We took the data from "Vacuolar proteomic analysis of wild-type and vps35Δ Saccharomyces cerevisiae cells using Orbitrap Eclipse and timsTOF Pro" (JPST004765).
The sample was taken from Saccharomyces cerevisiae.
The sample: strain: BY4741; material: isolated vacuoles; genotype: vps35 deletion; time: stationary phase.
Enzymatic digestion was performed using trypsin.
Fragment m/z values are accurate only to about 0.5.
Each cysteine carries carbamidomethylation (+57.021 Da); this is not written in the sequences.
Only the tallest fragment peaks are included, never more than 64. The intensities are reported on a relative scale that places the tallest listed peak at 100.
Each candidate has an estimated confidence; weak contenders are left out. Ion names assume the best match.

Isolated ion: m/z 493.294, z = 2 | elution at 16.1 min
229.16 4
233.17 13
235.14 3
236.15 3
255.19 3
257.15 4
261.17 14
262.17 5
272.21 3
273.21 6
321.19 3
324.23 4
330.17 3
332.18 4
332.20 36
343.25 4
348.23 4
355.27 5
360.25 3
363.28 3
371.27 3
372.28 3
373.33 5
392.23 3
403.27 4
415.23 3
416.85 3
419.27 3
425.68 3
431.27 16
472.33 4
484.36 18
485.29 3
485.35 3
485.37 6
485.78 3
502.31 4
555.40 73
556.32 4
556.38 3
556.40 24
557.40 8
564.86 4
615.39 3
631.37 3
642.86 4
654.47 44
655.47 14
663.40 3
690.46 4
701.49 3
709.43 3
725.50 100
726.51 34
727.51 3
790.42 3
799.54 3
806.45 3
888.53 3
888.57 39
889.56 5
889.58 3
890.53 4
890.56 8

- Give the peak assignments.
  a2 at 233.17; y2-NH3 at 255.19; b2 at 261.17; y2 at 272.21; b3 at 332.20; y3 at 371.27; a4 at 403.27; b4 at 431.27; b5 at 502.31; y5 at 555.40; y5 iso1 at 556.32; b6 at 615.39; y6 at 654.47; y6 iso1 at 655.47; y7 at 725.50; y7 iso1 at 726.51; y8 at 888.57; y8 iso1 at 889.56

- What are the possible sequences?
  - PYAVALVPR (99%)